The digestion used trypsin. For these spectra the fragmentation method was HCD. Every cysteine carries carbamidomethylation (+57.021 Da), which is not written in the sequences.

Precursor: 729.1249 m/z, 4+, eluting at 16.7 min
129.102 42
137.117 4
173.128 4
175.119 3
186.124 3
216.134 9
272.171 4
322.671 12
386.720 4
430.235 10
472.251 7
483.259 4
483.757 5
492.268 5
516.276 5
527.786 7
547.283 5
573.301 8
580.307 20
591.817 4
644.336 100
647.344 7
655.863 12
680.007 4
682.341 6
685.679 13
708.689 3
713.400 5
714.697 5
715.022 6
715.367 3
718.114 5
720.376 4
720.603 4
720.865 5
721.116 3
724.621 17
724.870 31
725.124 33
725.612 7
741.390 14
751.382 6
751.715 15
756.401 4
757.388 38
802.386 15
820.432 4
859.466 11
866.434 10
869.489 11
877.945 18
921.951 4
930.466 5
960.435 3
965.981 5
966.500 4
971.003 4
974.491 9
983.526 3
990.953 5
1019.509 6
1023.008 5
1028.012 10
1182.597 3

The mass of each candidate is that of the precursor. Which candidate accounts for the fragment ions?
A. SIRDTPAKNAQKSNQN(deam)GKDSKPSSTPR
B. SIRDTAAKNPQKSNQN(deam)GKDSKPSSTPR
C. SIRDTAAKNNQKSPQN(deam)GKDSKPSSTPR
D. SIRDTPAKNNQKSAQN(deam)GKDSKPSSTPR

A: SIRDTPAKNAQKSNQN(deam)GKDSKPSSTPR.

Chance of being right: 98%
Labelled peaks: [(173.128, "a2"), (175.119, "y1"), (186.124, "int(GK)"), (216.134, "int(KS)"), (272.171, "y2"), (322.671, "y6²⁺"), (386.720, "y7²⁺"), (430.235, "y8²⁺"), (472.251, "b4"), (483.259, "b9-H2O²⁺"), (483.757, "b9-NH3²⁺"), (492.268, "b9²⁺"), (527.786, "b10²⁺"), (547.283, "y5"), (573.301, "b5"), (580.307, "y11²⁺"), (591.817, "b11²⁺"), (644.336, "y6"), (647.344, "b18³⁺"), (655.863, "b12²⁺"), (682.341, "y19³⁺"), (685.679, "b19³⁺"), (714.697, "b20³⁺"), (724.621, "precursor-H2O⁴⁺"), (724.870, "precursor-NH3⁴⁺"), (725.124, "precursor-NH3⁴⁺ M+1"), (741.390, "b7"), (756.401, "b14²⁺"), (757.388, "b21³⁺"), (802.386, "y15²⁺"), (820.432, "b15²⁺"), (859.466, "y8"), (866.434, "y16²⁺"), (869.489, "b8"), (877.945, "b16²⁺"), (921.951, "y17-NH3²⁺"), (930.466, "y17²⁺"), (965.981, "y18²⁺"), (966.500, "b9-NH3"), (974.491, "y9"), (983.526, "b9"), (1019.509, "b19-NH3²⁺"), (1023.008, "y19²⁺"), (1028.012, "b19²⁺")]